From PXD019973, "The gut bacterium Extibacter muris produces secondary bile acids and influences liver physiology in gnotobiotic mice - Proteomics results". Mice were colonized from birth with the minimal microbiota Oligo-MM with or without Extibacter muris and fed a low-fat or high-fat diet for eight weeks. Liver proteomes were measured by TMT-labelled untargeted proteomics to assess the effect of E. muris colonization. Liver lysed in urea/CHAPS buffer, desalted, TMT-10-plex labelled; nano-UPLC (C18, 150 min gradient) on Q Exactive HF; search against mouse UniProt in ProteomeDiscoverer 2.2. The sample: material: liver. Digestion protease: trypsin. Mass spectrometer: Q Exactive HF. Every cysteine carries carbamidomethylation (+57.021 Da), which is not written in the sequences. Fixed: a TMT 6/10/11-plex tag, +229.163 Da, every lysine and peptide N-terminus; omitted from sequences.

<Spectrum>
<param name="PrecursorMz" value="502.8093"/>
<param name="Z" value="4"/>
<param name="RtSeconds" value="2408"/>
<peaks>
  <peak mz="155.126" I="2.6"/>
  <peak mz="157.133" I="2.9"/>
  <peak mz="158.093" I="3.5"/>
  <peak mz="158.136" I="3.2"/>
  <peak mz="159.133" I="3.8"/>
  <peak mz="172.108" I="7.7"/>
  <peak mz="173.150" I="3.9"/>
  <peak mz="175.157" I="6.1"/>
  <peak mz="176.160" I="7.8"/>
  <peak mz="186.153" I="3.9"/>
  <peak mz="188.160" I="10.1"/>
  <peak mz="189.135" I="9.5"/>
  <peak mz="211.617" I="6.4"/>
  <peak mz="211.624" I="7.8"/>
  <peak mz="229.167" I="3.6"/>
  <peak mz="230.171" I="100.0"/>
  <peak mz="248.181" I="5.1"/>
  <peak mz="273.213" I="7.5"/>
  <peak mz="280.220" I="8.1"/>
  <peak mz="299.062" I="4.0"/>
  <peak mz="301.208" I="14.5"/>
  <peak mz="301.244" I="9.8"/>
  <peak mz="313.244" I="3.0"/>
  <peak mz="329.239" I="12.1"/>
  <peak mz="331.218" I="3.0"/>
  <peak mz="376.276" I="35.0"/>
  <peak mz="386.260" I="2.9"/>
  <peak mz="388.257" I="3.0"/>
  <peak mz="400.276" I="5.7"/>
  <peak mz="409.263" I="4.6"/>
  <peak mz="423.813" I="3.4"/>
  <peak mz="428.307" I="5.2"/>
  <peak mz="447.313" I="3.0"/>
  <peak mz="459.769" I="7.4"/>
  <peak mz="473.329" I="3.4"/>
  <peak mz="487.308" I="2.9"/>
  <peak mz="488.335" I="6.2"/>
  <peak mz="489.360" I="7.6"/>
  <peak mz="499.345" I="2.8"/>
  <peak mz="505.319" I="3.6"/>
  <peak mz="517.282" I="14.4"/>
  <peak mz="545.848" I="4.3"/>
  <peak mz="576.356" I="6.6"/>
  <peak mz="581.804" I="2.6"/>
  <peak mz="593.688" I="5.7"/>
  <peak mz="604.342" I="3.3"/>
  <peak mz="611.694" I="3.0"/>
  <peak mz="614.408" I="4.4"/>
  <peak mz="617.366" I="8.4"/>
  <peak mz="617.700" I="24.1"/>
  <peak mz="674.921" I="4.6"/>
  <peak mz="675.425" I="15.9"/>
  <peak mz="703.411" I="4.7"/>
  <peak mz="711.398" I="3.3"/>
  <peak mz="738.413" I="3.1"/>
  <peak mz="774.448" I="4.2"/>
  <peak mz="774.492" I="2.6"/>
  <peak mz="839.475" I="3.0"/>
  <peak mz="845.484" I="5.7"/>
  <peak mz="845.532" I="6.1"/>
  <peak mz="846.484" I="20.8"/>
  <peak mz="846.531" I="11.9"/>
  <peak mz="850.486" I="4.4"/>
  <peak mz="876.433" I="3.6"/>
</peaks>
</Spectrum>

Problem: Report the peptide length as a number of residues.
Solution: Peptide length = 9 residues.

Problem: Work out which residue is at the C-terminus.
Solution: K (lysine).

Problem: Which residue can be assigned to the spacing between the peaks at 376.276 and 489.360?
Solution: Gap 113.084: leucine or isoleucine (L/I), residue mass 113.084.

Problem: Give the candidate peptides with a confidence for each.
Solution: KSEDDEKLK
Estimated confidence: confident
Could also be: nothing close

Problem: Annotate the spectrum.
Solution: 230.171: tag ion; 376.276: y1; 423.813: y3^2; 459.769: b4^2; 488.335: y4^2; 489.360: y2; 517.282: b5^2; 545.848: y5^2; 581.804: b6^2; 711.398: y8^2

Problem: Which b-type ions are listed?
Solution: b4, b5 and b6.

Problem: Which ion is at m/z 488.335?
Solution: m/z 488.335 represents y4^2, namely the last 4 residues (EKLK), charge 2+.

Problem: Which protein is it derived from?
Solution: SAP domain-containing ribonucleoprotein (Sarnp, Q9D1J3), residues 167 to 175.

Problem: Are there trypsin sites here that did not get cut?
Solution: Yes, 2; the enzyme did not cut after K1 and K7.